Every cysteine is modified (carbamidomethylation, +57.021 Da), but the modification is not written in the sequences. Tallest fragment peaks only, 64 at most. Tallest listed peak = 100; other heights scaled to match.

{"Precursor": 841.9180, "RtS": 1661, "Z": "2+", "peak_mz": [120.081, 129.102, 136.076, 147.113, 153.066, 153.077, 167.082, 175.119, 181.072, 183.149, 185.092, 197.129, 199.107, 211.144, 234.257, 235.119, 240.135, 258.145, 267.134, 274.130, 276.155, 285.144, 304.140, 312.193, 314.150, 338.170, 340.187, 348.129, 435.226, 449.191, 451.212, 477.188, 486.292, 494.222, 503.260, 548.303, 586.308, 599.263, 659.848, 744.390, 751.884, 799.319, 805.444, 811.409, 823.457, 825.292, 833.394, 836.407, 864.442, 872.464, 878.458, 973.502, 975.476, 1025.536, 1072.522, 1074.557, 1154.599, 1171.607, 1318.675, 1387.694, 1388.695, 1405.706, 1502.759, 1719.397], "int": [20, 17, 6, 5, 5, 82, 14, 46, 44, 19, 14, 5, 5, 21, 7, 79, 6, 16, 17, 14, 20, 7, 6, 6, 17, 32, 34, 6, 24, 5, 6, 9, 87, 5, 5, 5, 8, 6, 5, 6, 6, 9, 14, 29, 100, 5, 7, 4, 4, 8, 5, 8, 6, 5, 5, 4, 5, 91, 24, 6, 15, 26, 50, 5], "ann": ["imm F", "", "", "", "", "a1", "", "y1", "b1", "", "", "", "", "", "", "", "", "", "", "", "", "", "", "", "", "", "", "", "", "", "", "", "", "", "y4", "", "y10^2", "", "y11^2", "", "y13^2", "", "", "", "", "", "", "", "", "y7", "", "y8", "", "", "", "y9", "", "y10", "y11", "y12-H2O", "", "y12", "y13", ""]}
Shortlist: {"(carb)-HPSFPTTQQLNVDR": 0.99}
Calculated monoisotopic mass: 1681.8172 Da | Matched intensity: 37% | Bonds covered: 9 of 13

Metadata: This one is from Homo sapiens. Experimental condition: material: lung tissue; clinical group: adjacent non-tumor lung; method: label-free LC-MS/MS, Q Exactive, basic reversed-phase fractionation; fraction: bRPLC fraction 04. The proteins were cleaved with trypsin. Fragmentation: HCD.